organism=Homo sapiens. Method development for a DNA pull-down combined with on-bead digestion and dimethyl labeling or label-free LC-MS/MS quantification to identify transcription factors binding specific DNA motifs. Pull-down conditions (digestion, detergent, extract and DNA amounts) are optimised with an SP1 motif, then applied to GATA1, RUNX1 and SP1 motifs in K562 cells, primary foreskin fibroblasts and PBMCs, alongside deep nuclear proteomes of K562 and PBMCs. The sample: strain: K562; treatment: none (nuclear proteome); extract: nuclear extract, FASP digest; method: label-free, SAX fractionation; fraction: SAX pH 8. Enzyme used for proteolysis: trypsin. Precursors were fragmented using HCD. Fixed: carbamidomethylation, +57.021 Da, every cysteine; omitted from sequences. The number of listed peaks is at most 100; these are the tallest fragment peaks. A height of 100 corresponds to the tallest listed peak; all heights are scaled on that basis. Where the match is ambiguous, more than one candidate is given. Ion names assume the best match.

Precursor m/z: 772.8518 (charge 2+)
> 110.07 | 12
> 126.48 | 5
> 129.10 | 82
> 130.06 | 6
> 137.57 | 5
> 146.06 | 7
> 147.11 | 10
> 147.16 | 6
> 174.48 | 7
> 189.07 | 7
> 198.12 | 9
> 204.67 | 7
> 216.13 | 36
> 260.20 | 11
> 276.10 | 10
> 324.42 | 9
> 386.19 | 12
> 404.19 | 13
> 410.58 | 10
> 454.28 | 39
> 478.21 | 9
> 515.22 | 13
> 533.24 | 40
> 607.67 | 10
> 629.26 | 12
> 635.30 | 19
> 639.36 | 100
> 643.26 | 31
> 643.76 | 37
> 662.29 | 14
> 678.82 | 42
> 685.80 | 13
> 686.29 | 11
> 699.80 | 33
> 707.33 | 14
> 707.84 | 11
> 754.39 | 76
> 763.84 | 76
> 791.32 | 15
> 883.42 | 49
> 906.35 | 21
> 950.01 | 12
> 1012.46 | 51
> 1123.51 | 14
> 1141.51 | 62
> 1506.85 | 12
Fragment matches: 110.07 = immonium H | 129.10 = y(1)-H2O | 147.11 = y(1) | 189.07 = b(2) | 198.12 = int. SK-H2O | 216.13 = int. SK | 260.20 = y(2) | 276.10 = b(3) | 386.19 = b(4)-H2O | 404.19 = b(4) | 454.28 = y(4) | 515.22 = b(5)-H2O | 533.24 = b(5) | 635.30 = y(11)²⁺ | 639.36 = y(6) | 643.26 = b(12)²⁺ | 643.76 = b(12)²⁺+i | 662.29 = b(6) | 678.82 = y(12)²⁺ | 699.80 = b(13)²⁺ | 707.33 = y(13)²⁺ | 754.39 = y(7) | 763.84 = precursor-H2O²⁺ | 791.32 = b(7) | 883.42 = y(8) | 906.35 = b(8) | 1012.46 = y(9) | 1123.51 = y(10)-H2O | 1141.51 = y(10)
Peptide candidates:
1. MGSKEEEN[+0.9840]GQGHLK (firm)
Mods: deamidation on N8 | Matched intensity: 86% | Bonds covered: 11 of 13 | Protein: Phosphorylated adapter RNA export protein (PHAX, Q9H814) | Species: Homo sapiens